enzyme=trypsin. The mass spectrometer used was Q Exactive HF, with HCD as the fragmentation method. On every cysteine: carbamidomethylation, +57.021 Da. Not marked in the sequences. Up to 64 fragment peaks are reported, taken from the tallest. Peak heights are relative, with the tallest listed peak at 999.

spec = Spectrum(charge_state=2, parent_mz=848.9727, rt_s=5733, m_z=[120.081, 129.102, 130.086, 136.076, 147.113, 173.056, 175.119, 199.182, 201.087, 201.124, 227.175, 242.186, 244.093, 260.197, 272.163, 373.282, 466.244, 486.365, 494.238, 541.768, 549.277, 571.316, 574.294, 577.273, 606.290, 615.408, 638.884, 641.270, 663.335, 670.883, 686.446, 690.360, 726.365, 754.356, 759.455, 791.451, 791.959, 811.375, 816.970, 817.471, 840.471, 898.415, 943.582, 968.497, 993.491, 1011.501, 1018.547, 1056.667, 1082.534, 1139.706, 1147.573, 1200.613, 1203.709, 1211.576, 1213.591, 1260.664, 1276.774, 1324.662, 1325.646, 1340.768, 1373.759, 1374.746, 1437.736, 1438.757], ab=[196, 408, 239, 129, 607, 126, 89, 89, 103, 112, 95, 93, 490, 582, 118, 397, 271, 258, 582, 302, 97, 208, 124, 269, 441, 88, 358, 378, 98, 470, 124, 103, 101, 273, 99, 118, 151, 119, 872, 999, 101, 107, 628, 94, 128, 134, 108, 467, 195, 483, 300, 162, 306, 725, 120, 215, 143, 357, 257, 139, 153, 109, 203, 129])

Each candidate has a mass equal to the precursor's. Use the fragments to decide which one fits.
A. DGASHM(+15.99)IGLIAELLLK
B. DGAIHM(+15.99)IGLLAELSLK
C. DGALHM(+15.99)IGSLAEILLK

The answer is C. The b and y ion matches total 17 for A, 15 for B and 26 for C.

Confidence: very high
Marked peaks: {"precursor-64(2+) isotope": 817.471, "precursor-64(2+)": 816.970, "b12": 1211.576, "y9": 943.582, "y1": 147.113, "y2": 260.197, "b5": 494.238, "b3": 244.093, "y11-64": 1139.706, "y12(2+)": 670.883, "y10": 1056.667, "b12(2+)": 606.290, "y1-18": 129.102, "y3": 373.282, "b6": 641.270, "y12-64(2+)": 638.884, "b13": 1324.662, "y11": 1203.709, "b11(2+)": 541.768, "b12-64": 1147.573, "b7": 754.356, "a5": 466.244, "b6-64": 577.273, "y4": 486.365, "y1-17": 130.086, "b13-64": 1260.664, "b14": 1437.736, "b11": 1082.534, "y15(2+) isotope": 791.959, "y12": 1340.768, "b10": 1011.501, "b10-18": 993.491, "b2": 173.056, "y6": 686.446, "b8": 811.375, "int(SLA)": 272.163, "y15(2+)": 791.451, "int(SL)": 201.124, "b9": 898.415, "int(AE)": 201.087, "b7-64": 690.360, "a7": 726.365, "y15-64(2+)": 759.455, "int(IL)": 227.175, "y2-18": 242.186, "int(IL-28)": 199.182, "y5": 615.408}